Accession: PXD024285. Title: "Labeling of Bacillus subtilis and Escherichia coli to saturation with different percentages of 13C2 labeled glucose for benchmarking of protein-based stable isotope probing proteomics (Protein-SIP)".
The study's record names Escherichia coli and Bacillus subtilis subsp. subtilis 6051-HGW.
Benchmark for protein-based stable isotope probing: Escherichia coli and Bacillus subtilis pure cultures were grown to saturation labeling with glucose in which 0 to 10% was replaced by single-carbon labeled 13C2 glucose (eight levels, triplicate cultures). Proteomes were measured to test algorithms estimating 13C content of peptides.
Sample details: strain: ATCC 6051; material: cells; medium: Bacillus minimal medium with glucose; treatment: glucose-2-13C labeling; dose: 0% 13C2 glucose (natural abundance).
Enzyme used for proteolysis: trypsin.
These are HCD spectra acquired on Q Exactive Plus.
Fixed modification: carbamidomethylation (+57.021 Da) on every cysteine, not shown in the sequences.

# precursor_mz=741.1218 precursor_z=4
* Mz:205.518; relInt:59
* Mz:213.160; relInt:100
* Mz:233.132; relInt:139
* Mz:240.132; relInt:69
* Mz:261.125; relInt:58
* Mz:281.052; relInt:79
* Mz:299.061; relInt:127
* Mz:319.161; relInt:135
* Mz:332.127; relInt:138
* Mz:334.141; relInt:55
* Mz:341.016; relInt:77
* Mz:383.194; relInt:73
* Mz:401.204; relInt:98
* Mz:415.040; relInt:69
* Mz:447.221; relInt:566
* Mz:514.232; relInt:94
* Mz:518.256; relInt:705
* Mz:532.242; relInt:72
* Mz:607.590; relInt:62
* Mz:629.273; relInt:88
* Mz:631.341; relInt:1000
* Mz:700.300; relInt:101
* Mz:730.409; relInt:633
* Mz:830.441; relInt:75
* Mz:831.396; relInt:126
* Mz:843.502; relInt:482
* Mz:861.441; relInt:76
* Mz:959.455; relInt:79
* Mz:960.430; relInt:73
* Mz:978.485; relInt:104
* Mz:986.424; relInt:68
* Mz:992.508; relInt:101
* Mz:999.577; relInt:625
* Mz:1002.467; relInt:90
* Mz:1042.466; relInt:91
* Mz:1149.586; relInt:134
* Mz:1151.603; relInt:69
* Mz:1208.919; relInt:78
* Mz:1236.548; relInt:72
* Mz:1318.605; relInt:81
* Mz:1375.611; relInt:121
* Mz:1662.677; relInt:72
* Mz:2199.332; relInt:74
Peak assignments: 213.160 int(VI) | 319.161 y3 | 332.127 int(AEM) | 334.141 int(DAF) | 383.194 b4-H2O | 401.204 b4 | 447.221 y5 | 514.232 b5-H2O | 518.256 y6 | 532.242 b5 | 631.341 y7 | 730.409 y8 | 831.396 b8 | 843.502 y9 | 992.508 y20^2 | 999.577 y11
Suggested sequence: TVAEMIDAFADARDDQNVGVIVLAGAGDK
Confidence in the match: 90%
Calculated mass: 2960.4550 Da | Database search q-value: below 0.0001 | Protein: 1,4-dihydroxy-2-naphthoyl-CoA synthase (menB, P23966) | Taxon: Bacillus subtilis | Neutral mass: 2960.458 Da